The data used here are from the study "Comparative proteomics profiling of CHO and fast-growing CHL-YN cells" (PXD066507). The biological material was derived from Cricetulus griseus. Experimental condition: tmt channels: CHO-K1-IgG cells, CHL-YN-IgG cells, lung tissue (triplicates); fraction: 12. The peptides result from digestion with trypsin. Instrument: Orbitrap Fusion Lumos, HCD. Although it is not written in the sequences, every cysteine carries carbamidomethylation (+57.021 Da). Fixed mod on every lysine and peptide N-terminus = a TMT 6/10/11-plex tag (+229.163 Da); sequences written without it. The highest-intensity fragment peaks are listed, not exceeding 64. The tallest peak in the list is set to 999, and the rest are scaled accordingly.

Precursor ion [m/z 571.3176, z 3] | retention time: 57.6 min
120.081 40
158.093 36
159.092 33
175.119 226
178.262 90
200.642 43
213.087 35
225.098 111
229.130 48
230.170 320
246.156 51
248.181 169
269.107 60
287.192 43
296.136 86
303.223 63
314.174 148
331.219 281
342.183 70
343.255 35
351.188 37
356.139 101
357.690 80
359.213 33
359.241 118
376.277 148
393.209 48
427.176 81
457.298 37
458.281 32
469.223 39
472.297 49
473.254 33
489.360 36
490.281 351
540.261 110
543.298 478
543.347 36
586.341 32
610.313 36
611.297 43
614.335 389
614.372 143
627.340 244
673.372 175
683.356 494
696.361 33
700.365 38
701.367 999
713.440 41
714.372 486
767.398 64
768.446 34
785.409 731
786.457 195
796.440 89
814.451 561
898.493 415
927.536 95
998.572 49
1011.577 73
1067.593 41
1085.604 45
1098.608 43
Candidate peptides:
1) TPDASLLASHMLAR | 99%
Modified residues: only the fixed ones
Formula: C71[13C]4H127N20[15N]O22S
Theoretical neutral mass: 1710.9290 Da
Share of listed intensity explained: 86%
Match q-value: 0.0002
Peaks accounted for: 158.093 y1-NH3 | 175.119 y1 | 213.087 int PD | 225.098 int SH | 229.130 y2-NH3 | 230.170 intact tag | 246.156 y2 | 269.107 int HM | 296.136 int ASH | 303.223 a1 | 314.174 y5²⁺ | 331.219 b1 | 356.139 int SHM | 357.690 y6²⁺ | 359.241 y3 | 393.209 y7²⁺ | 427.176 int ASHM | 469.223 int SHML | 473.254 y4-NH3 | 490.281 y4 | 543.298 b3 | 586.341 a4 | 610.313 y5-NH3 | 614.335 b4 | 627.340 y5 | 673.372 a5 | 683.356 b5-H2O | 696.361 y6-H2O | 701.367 b5 | 714.372 y6 | 767.398 y7-H2O | 785.409 y7 | 786.457 a6 | 796.440 b6-H2O | 814.451 b6 | 898.493 y8 | 927.536 b7 | 998.572 b8 | 1011.577 y9 | 1067.593 b9-H2O | 1085.604 b9 | 1098.608 y10